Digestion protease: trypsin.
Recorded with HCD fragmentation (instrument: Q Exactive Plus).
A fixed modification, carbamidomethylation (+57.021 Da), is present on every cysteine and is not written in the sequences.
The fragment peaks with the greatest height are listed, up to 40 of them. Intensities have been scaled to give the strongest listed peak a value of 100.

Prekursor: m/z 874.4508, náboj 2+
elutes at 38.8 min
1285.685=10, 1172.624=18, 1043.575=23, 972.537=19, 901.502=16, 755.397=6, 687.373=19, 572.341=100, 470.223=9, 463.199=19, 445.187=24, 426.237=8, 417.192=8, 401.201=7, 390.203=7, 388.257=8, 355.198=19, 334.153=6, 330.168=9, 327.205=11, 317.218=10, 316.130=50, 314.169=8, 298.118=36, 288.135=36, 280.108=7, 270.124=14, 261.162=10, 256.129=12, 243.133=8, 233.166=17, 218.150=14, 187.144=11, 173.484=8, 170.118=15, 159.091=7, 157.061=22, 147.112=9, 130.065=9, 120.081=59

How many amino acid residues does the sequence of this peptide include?
Length: 15 residues.

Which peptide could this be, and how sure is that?
EWFLEAAK[+86.0368]DPSAVAK (0.90)

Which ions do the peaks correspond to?
imm(F) 120.081
y1+ 147.112
imm(W) 159.091
y2+ 218.150
int FL-CO 233.166
int LE 243.133
int PSA 256.129
int FL 261.162
a2+ 288.135
b2-H2O+ 298.118
int LEA 314.169
b2+ 316.130
y3+ 317.218
int K[+86.0368]D 330.168
int WF 334.153
int PSAV 355.198
y4+ 388.257
int FLE 390.203
int AK[+86.0368]D 401.201
int PSAVA 426.237
b3-H2O+ 445.187
b3+ 463.199
y6+ 572.341
y7+ 687.373
y8+ 901.502
y9+ 972.537
y10+ 1043.575
y11+ 1172.624

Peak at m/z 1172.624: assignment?
Peak at m/z 1172.624, assigned y11+: the last 11 residues (EAAKDPSAVAK), charge 1+.

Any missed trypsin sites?
Count: 0.

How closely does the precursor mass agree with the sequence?
Expected m/z 874.4487; deviation +2.4 ppm.

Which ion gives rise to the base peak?
The annotation at m/z 572.341 is y6+, which stands for the last 6 residues (PSAVAK), charge 1+.